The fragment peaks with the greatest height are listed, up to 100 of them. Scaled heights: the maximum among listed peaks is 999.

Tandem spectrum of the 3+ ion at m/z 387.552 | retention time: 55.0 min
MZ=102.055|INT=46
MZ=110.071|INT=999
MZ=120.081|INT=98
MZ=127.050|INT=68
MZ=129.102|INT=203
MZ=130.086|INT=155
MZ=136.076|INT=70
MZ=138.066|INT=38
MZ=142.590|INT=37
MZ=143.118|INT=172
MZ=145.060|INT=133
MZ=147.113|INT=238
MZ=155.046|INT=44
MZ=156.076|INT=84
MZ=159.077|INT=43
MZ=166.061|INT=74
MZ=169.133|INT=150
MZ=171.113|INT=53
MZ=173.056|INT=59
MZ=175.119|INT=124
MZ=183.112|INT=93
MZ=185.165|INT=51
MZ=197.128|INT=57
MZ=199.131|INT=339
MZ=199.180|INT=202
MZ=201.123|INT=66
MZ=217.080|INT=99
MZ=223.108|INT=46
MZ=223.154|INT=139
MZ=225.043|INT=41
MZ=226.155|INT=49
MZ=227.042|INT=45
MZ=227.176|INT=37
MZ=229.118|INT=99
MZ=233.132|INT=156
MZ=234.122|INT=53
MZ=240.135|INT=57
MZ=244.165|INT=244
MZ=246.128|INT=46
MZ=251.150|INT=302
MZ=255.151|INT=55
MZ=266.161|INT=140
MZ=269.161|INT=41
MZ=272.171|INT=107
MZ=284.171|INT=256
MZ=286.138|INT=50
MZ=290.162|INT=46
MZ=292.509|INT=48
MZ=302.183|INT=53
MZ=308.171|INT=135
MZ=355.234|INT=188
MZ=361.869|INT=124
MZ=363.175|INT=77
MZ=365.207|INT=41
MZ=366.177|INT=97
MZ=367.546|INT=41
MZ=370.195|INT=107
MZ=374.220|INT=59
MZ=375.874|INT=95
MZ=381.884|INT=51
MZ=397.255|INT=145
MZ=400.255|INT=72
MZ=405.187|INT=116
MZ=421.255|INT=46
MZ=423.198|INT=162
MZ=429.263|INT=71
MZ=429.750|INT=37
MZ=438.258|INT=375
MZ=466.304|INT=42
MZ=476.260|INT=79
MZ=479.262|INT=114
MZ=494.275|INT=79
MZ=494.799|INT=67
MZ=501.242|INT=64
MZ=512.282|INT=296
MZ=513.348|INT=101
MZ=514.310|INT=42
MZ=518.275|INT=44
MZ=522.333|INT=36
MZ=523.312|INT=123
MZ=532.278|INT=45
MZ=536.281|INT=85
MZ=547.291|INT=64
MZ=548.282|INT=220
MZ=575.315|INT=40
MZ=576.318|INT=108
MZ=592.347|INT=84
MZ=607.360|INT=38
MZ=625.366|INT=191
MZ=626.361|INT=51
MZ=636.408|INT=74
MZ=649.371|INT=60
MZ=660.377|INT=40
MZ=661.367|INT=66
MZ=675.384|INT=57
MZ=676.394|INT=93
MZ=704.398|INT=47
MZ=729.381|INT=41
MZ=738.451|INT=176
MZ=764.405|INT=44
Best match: DGHLILLHDK [leaning, 75%] or DGHLILLDHK [doubtful, 15%] or DGLHILLHDK [doubtful, 5%]
Matched peaks, assuming the first: immonium H 110.071, y1-H2O 129.102, y1-NH3 130.086, a2 145.060, y1 147.113, b2-H2O 155.046, b2 173.056, internal GHL 308.171, internal LHD 366.177, b4-H2O 405.187, internal GHLI 421.255, b4 423.198, internal LLHD 479.262, y4-H2O 494.275, y8++ 494.799, y4 512.282, y9-H2O++ 514.310, b5-H2O 518.275, y9++ 523.312, b5 536.281, y5-H2O 607.360, y5 625.366, b6 649.371, y6 738.451

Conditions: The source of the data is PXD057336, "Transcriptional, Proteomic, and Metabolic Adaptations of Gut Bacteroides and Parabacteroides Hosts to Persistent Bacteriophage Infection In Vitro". Digestion: trypsin. Fragmentation: HCD; instrument: Orbitrap Exploris 480.